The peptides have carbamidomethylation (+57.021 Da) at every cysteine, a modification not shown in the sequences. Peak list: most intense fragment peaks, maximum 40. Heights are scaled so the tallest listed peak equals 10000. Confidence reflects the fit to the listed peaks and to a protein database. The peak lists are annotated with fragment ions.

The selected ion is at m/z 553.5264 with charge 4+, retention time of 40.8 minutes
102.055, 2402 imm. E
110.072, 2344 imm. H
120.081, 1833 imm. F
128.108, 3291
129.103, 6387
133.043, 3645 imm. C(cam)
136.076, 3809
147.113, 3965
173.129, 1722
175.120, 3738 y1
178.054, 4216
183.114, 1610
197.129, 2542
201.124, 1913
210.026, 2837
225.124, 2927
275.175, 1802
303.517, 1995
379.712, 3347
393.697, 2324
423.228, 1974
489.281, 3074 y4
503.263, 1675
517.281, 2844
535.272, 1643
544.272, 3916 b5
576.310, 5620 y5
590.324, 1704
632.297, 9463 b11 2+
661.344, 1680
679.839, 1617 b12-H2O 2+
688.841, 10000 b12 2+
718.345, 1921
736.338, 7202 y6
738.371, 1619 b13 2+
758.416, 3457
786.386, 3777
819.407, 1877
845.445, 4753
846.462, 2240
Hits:
1) TPAHHTDRFAELVCSNSLR (0.90)
Chemical formula: C93H147N31O30S
Precursor error: +5.2 ppm
Bond coverage: 7 of 18
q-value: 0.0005
Stretches of unproven order: T1-H5, T6-E11, N16-L18

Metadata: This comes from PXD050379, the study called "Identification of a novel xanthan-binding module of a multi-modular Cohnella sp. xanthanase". This one is from Cohnella sp. The sample: strain: 56 VKM B-36720; genome: JAZDQE000000000; material: culture supernatant (secretome); extract: in-gel tryptic digest. Digest: trypsin. Instrument and fragmentation method: Q Exactive HF, HCD.